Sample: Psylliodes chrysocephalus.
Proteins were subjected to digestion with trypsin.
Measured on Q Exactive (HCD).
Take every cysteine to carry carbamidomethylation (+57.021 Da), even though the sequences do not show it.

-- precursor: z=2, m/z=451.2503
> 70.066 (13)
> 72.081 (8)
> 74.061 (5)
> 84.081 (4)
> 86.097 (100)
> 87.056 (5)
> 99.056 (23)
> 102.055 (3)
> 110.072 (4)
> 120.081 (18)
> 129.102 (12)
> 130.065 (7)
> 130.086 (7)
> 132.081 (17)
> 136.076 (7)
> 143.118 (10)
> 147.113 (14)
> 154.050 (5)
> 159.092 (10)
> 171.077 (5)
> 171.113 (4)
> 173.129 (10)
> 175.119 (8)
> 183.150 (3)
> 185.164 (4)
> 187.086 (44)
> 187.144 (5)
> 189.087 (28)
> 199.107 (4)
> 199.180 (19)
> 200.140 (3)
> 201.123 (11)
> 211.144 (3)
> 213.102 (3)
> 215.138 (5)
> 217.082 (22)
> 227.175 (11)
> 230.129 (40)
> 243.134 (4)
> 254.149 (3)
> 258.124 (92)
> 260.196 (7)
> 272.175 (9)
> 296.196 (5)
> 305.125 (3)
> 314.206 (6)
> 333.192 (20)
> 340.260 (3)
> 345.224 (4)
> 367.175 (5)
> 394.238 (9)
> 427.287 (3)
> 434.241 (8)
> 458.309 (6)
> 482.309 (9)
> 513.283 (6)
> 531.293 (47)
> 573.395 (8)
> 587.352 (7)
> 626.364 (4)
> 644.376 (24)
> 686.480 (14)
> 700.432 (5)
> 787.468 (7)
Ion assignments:
ion	m/z
imm. P	70.066
imm. T	74.061
imm. K-NH3	84.081
imm. L/I	86.097
y1-H2O	129.102
y1-NH3	130.086
y1	147.113
imm. W	159.092
internal PT-CO	171.113
internal LP-CO	183.150
internal PT	199.107
internal LP	211.144
a2	230.129
b2	258.124
y2	333.192
y3	434.241
y4-H2O	513.283
y4	531.293
y5-H2O	626.364
y5	644.376
First choice: AWLPTWK
Estimated confidence: 99%
Other contenders: nothing close
Modifications: none; Formula: C46H64N10O9; Protein match: GH16 domain-containing protein (PSYICH_LOCUS6189, A0A9P0CSH3); Organism: Psylliodes chrysocephalus; Measured neutral mass: 900.486 Da; Order not shown by the fragments: A1-W2
Probably mixed in: ISIELLGR, 2+, precursor 450.78. Ions: y1 175.119, b2 201.123, b3 314.206, y3 345.224, y4 458.309, y5 587.352, y6 700.432, y7 787.468